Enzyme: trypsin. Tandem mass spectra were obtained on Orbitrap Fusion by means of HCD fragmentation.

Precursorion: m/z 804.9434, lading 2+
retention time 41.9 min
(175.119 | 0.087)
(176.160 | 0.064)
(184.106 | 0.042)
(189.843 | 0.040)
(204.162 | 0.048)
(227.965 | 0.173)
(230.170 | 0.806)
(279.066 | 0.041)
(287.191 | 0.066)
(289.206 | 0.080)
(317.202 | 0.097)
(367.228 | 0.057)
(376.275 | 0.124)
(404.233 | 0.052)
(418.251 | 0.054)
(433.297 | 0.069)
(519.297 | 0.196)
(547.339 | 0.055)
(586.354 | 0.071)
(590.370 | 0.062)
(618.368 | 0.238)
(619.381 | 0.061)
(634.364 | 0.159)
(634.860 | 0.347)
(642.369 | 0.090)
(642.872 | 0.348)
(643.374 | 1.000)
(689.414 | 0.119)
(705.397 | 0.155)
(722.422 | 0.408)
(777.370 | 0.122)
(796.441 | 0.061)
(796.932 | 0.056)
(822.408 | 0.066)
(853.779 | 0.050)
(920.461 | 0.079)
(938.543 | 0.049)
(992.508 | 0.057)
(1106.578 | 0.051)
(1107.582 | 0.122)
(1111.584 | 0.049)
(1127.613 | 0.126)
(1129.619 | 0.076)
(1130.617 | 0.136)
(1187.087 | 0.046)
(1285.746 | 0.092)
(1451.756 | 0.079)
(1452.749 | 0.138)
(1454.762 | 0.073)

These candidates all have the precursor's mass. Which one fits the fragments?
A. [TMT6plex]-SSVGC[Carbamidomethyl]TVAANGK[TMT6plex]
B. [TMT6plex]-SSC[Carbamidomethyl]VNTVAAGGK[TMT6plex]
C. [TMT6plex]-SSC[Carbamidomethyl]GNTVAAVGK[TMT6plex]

The answer is A. For the b and y ions, the match counts are 8 for A, 5 for B and 4 for C.

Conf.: very strong, 99%
Interpreted peaks: 376.275 -> y1, 433.297 -> y2, 547.339 -> y3, 689.414 -> y5, 1106.578 -> y9, 317.202 -> b1, 404.233 -> b2, 920.461 -> b7, 289.206 -> a1, 230.170 -> tag ion